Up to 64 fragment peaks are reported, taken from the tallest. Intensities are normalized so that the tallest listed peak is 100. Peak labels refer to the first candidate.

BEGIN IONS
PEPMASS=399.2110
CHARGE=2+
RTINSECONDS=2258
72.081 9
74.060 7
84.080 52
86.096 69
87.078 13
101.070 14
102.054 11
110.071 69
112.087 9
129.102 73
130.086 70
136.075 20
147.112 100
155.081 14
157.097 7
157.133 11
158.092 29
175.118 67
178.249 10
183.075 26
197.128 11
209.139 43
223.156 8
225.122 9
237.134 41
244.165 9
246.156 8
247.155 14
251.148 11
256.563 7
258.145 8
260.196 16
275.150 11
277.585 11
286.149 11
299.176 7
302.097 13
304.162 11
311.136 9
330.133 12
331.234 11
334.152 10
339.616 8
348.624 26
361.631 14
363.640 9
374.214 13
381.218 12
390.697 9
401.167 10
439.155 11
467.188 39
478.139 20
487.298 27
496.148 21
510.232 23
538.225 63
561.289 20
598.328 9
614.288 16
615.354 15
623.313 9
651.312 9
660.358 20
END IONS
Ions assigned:
147.11  y1 +K
260.20  y2 +I
331.23  y3 +A
561.29  y5 +DD
660.36  y6 +V
237.13  b2 +HV
467.19  b4 +DD
538.23  b5 +A
651.31  b6 +I
129.10  y1-H2O
130.09  y1-NH3
334.15  b3-H2O
209.14  a2
510.23  a5
623.31  a6
390.70  precursor-NH3++
302.10  DDA internal
401.17  VDDA internal
72.08  imm(V)
84.08  imm(K-NH3)
86.10  imm(L/I)
110.07  imm(H)
Assignment: HVDDAIK - 99%
Formula: C34H56N10O12
Monoisotopic mass: 796.4079 Da
Mass error: -0.6 ppm
Share of listed intensity explained: 57%
Backbone bonds with an ion: 5 of 6
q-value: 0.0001
Measured neutral mass: 796.407 Da
Order taken from the database: none

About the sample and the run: Experimental condition: organism: Saccharomyces cerevisiae. Proteins were proteolysed with trypsin. These are HCD spectra.